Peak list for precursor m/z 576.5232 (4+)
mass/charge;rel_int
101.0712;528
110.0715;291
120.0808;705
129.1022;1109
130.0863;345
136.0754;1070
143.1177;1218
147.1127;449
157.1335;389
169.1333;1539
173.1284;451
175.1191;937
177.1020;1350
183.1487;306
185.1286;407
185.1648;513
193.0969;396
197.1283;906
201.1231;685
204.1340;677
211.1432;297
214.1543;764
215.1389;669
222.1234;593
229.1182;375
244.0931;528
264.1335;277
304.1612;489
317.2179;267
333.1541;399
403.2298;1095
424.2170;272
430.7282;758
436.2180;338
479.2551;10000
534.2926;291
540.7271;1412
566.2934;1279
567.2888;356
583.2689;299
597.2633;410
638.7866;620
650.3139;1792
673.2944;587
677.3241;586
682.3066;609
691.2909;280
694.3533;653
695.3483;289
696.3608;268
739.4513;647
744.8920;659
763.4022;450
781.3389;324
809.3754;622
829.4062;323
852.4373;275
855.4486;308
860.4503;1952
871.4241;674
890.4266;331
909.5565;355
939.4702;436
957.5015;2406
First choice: [Carbamidomethyl]-FQSSHHPSDITSLDQYVER - leaning, 70% / something else - doubtful, 30%
Peak assignments: 101.0712 immonium Q, 110.0715 immonium H, 120.0808 immonium F, 136.0754 immonium Y, 175.1191 y1, 177.1020 a1, 304.1612 y2, 333.1541 b2, 403.2298 y3, 540.7271 b9 2+, 566.2934 y4, 597.2633 b10 2+, 638.7866 b11-H2O 2+, 677.3241 y5-NH3, 682.3066 b12-H2O 2+, 694.3533 y5, 781.3389 b6, 809.3754 y6, 890.4266 y15-NH3 2+

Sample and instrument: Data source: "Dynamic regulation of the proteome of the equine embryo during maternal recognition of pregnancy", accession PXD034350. Material from Equus caballus was analysed. Sample conditions: material: embryo (conceptus). Digestion enzyme: trypsin. Instrument = Q Exactive HF; fragmentation = HCD.